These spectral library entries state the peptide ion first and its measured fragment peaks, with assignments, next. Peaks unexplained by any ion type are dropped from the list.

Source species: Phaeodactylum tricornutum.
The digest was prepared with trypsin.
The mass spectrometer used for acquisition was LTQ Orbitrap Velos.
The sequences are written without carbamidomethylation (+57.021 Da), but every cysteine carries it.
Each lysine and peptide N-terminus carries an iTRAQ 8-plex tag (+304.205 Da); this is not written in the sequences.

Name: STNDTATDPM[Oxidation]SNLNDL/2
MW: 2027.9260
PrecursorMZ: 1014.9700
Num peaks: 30
184.0720 4 internal SN-18
200.1400 9 internal NL-28
202.0820 23 internal SN
228.1340 11 internal NL
230.0770 14 internal ND
245.0950 43 internal PM[Oxidation]
247.1280 7 y2
305.2090 7 cleaved tag
314.1160 12 internal PM[Oxidation]S-18
315.1660 7 internal SNL
332.1280 11 internal PM[Oxidation]S
343.1640 7 y3-18
361.1700 4 y3
392.2420 26 b1
446.1700 16 internal PM[Oxidation]SN
447.1500 6 internal DPM[Oxidation]S
493.2890 8 b2
607.3350 15 b3
722.3580 55 b4
795.4110 5 a5
805.3950 13 b5-18
823.4060 28 b5
866.4450 9 a6
876.4390 5 b6-18
894.4430 29 b6
977.4880 10 b7-18
995.4930 17 b7
1092.5100 22 b8-18
1093.4990 11 b8-17
1110.5190 100 b8
Conf.: firm, 99%

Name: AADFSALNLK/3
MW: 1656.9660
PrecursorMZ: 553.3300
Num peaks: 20
200.1400 8 internal LN-28
228.1330 11 internal LN
305.2090 20 cleaved tag
376.2470 14 b1
447.2850 13 b2
451.3150 100 y1
562.3100 64 b3
564.3990 35 y2
661.4150 18 y3-17
678.4410 34 y3
709.3800 25 b4
778.4000 42 b5-18
791.5270 10 y4
796.4100 30 b5
839.4550 7 a6
849.4390 17 b6-18
862.5640 4 y5
867.4490 62 b6
980.5330 11 b7
1094.5840 10 b8
Conf.: firm, 99%

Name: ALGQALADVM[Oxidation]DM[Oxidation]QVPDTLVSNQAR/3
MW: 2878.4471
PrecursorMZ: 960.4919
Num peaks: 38
175.1190 2 y1
213.0860 2 internal PD
263.0700 6 internal M[Oxidation]D
276.1010 3 internal M[Oxidation]Q
296.1230 1 internal PDT-18
314.1340 3 internal PDT
362.1380 3 internal DVM[Oxidation]
374.2150 2 y3
376.2460 8 b1
391.1290 5 internal DM[Oxidation]Q
410.1050 3 internal M[Oxidation]DM[Oxidation]
427.2200 3 internal PDTL
477.1660 2 internal DVM[Oxidation]D
488.2620 2 y4
489.3300 6 b2
526.2840 2 internal PDTLV
538.1620 4 internal M[Oxidation]DM[Oxidation]Q
546.3510 2 b3
550.7880 5 y10^2
575.2900 13 y5
717.4540 1 a5
745.4510 12 b5
787.4430 4 y7
830.5370 2 a6
858.5360 13 b6
888.4900 9 y8
929.5710 11 b7
1003.5200 4 y9
1044.5970 20 b8
1082.5590 4 y10-18
1083.5460 4 y10-17
1100.5699 100 y10
1143.6620 14 b9
1199.6370 8 y11
1290.6970 6 b10
1327.6930 3 y12
1405.7280 4 b11
1779.8719 1 b14
Conf.: firm, 99%